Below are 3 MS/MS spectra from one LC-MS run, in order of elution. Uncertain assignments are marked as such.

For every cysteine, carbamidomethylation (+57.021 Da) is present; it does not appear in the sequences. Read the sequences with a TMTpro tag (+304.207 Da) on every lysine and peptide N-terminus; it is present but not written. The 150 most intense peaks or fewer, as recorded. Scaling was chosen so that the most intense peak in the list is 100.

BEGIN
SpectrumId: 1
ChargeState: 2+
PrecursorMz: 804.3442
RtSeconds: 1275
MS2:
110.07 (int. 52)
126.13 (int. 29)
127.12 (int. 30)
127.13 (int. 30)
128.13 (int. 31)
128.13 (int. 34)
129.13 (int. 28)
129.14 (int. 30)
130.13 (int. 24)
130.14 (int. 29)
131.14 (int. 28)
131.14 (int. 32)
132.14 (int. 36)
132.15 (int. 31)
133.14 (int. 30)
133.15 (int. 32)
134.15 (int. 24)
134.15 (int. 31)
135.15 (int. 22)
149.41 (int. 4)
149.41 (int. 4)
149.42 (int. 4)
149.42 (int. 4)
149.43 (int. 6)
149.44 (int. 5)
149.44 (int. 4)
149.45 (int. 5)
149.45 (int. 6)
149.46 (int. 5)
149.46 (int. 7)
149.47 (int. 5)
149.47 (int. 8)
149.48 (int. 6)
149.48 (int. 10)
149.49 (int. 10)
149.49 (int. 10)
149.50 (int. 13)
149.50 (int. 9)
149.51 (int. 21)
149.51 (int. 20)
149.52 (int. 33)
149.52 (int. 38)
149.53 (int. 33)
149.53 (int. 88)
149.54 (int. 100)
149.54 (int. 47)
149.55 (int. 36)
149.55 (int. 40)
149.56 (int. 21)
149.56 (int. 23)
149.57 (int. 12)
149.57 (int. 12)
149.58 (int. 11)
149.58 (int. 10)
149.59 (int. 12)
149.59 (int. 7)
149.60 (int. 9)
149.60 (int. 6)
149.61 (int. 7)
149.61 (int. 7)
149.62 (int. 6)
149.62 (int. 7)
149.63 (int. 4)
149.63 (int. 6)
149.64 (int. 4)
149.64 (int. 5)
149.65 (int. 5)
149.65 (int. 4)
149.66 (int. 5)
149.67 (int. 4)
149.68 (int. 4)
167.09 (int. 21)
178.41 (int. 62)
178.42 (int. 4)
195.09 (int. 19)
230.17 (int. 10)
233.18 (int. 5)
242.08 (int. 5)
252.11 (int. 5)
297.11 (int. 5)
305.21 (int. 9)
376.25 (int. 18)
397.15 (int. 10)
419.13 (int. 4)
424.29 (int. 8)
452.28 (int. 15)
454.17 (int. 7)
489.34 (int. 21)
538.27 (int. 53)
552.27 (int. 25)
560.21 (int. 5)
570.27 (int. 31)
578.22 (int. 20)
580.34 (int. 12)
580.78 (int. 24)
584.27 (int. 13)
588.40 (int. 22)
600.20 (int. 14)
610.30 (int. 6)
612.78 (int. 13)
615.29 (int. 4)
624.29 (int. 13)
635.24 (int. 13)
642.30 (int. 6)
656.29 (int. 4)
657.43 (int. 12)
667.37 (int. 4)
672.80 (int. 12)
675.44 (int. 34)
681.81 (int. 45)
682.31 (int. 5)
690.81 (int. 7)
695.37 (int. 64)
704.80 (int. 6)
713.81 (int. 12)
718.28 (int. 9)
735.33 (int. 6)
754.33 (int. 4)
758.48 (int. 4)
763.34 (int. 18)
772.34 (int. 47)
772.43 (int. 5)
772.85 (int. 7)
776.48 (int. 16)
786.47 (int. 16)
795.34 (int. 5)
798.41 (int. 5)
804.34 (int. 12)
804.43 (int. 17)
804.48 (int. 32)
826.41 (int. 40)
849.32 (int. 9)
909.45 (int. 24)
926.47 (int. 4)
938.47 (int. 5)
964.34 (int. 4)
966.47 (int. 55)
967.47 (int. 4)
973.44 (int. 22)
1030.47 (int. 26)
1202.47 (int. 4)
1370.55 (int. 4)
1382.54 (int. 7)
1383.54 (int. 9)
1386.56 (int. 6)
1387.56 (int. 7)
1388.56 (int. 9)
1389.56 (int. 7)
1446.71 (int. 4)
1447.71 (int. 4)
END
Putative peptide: FQDMM[Oxidation]GHGSDY
How sure: confident, 98%
Could also be: none close
Mass error: +1.4 ppm
Peptide ends: one end was not made by the enzyme
Order not shown by the fragments: none
Assignments:
immonium H	110.07
tag reporter	126.13
tag reporter	127.12
tag reporter	127.13
tag reporter	128.13
tag reporter	128.13
tag reporter	129.13
tag reporter	129.14
tag reporter	130.13
tag reporter	130.14
tag reporter	131.14
tag reporter	131.14
tag reporter	132.14
tag reporter	132.15
tag reporter	133.14
tag reporter	133.15
tag reporter	134.15
tag reporter	134.15
tag reporter	135.15
y(2)	297.11
tag ion	305.21
a(1)	424.29
b(1)	452.28
y(5)-H2O	560.21
y(5)	578.22
b(2)	580.34
b(7)(2+)	584.27
b(8)(2+)	612.78
y(6)	635.24
b(9)(2+)	656.29
a(3)	667.37
b(3)	695.37
b(10)-H2O(2+)	704.80
b(10)(2+)	713.81
y(7)-CH4SO	718.28
prec-CH4SO(2+)	772.34
prec-CH4SO(2+)+i	772.85
prec-H2O(2+)	795.34
a(4)	798.41
prec(2+)	804.34
b(4)	826.41
y(8)-CH4SO	849.32
b(5)-CH4SO	909.45
y(9)-CH4SO	964.34
b(6)-CH4SO	966.47
b(6)-CH4SO+i	967.47
b(5)	973.44
b(6)	1030.47

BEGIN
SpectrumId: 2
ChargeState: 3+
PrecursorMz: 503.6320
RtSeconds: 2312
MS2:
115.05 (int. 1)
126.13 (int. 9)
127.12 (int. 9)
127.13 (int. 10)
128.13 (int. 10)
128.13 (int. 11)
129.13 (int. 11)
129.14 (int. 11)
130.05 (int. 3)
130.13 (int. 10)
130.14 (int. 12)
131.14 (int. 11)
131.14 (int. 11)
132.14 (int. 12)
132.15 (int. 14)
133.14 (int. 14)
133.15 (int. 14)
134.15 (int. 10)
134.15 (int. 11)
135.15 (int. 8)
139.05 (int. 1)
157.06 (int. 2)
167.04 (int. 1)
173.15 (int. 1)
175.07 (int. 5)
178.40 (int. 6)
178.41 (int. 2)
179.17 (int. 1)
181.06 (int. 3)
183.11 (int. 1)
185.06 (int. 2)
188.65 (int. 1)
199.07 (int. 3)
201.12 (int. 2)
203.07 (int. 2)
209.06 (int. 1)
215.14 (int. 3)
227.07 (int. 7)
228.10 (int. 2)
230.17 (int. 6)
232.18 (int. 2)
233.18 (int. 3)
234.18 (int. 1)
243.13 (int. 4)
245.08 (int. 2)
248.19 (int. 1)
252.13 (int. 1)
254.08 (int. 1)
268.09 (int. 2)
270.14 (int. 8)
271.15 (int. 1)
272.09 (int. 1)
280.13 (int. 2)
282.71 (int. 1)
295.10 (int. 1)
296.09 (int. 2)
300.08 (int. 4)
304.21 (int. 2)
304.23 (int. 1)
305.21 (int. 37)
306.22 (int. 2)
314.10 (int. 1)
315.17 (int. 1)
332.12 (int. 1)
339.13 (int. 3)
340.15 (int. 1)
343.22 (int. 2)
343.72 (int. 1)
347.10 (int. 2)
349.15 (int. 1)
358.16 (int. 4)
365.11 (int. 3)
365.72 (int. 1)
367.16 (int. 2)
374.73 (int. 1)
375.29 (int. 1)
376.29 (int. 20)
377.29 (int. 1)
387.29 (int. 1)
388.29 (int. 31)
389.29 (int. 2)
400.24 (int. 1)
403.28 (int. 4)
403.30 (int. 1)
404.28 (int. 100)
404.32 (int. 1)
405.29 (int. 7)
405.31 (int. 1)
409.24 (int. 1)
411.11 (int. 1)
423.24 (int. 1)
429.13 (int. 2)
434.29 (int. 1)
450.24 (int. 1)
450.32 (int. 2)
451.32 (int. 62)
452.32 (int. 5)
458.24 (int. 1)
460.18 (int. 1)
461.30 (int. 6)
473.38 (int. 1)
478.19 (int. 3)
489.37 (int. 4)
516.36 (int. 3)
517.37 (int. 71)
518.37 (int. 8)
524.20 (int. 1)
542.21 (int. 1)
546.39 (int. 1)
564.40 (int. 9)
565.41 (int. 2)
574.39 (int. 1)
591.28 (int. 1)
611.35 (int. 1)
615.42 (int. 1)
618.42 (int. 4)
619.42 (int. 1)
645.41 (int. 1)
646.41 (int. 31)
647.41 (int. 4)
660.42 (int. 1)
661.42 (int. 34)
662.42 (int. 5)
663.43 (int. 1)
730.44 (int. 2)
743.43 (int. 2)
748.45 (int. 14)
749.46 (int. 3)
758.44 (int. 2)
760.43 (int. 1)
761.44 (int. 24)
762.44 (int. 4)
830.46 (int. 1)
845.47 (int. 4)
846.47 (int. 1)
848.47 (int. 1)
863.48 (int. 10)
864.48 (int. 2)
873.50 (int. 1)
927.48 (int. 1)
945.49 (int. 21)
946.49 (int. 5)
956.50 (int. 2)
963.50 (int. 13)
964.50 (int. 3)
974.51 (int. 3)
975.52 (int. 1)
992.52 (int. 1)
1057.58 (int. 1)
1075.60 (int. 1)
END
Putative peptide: VLEDSD[Dehydrated]LK
How sure: leaning, 80%
Could also be: VLEDS[Dehydrated]DLK (doubtful, 5%)
Same sequence; the site is what is uncertain.
Assignments (first sequence):
tag reporter	126.13
tag reporter	127.12
tag reporter	127.13
tag reporter	128.13
tag reporter	128.13
tag reporter	129.13
tag reporter	129.14
tag reporter	130.13
tag reporter	130.14
tag reporter	131.14
tag reporter	131.14
tag reporter	132.14
tag reporter	132.15
tag reporter	133.14
tag reporter	133.15
tag reporter	134.15
tag reporter	134.15
tag reporter	135.15
int(SD[Dehydrated]-CO)	157.06
int(SD[Dehydrated]-H2O)	167.04
int(DS-CO)	175.07
int(SD[Dehydrated])	185.06
int(DS)	203.07
int(LE-CO)	215.14
int(ED-H2O)	227.07
int(LE)	243.13
int(ED)	245.08
y(2)(2+)	282.71
int(DSD[Dehydrated])	300.08
tag ion	305.21
tag ion+i	306.22
int(LED-H2O)	340.15
int(LED)	358.16
y(4)-H2O(2+)	365.72
y(4)(2+)	374.73
a(1)	376.29
a(1)+i	377.29
b(1)	404.28
b(1)+i	405.29
y(5)-H2O(2+)	423.24
int(EDSD[Dehydrated])	429.13
y(1)-NH3	434.29
y(1)	451.32
y(1)+i	452.32
a(2)	489.37
b(2)	517.37
b(2)+i	518.37
y(2)-H2O	546.39
y(2)	564.40
y(2)+i	565.41
a(3)	618.42
a(3)+i	619.42
b(3)	646.41
b(3)+i	647.41
y(3)	661.42
y(3)+i	662.42
y(4)-H2O	730.44
b(4)-H2O	743.43
y(4)	748.45
y(4)+i	749.46
b(4)	761.44
b(4)+i	762.44
b(5)-H2O	830.46
y(5)-H2O	845.47
y(5)-H2O+i	846.47
b(5)	848.47
y(5)	863.48
y(5)+i	864.48
b(6)-H2O	927.48
b(6)	945.49
b(6)+i	946.49
y(6)-H2O	974.51
y(6)-H2O+i	975.52
y(6)	992.52

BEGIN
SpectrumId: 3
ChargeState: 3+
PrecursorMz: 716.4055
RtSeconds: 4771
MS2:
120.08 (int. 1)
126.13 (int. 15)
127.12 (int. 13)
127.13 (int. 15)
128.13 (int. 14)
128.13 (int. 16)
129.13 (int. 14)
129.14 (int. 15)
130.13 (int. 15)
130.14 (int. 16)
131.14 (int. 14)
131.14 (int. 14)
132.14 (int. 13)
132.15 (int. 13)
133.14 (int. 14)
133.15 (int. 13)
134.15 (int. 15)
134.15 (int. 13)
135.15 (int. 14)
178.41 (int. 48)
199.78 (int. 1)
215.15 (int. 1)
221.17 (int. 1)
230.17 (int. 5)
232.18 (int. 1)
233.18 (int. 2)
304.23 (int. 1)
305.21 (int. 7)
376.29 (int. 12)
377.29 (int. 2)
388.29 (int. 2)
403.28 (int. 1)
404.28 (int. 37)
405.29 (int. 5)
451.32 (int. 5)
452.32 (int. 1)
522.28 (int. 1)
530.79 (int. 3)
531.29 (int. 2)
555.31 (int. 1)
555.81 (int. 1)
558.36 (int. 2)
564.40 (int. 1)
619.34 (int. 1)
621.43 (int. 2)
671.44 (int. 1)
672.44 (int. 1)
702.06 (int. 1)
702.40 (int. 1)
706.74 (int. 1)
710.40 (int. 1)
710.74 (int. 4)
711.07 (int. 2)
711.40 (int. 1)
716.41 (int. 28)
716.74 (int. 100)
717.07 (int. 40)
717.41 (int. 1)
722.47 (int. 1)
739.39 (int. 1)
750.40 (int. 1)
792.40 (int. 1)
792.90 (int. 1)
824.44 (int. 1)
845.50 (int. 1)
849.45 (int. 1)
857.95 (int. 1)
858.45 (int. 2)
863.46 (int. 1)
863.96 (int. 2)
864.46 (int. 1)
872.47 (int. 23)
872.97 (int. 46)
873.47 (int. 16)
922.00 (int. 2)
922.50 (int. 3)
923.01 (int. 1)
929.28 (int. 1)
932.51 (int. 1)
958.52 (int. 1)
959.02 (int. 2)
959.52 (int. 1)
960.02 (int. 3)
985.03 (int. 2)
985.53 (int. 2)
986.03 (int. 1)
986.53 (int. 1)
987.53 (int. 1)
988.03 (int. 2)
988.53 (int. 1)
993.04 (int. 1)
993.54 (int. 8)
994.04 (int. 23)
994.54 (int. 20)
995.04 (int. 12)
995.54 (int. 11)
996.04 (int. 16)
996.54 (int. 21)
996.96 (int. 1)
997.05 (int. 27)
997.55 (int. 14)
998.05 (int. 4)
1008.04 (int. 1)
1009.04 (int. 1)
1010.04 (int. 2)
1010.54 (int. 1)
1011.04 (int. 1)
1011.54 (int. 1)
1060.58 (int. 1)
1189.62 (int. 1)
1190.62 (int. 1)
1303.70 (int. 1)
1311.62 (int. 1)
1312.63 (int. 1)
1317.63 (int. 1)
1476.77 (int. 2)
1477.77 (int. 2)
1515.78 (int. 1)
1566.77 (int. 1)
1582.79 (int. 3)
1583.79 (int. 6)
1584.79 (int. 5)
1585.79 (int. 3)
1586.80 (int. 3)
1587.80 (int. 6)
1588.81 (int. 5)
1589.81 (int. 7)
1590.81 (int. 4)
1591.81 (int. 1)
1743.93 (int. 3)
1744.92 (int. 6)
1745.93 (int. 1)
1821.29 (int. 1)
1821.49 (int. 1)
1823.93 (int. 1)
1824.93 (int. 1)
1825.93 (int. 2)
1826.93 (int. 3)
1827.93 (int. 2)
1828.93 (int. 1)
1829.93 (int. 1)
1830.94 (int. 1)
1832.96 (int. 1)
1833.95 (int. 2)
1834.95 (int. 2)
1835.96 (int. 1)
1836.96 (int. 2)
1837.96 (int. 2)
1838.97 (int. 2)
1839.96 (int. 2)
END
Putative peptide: no peptide assigned

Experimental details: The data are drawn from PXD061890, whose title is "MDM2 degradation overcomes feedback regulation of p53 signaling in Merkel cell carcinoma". The sample material stems from Homo sapiens. enzyme=trypsin. Run on Orbitrap Fusion Lumos, fragmented with HCD.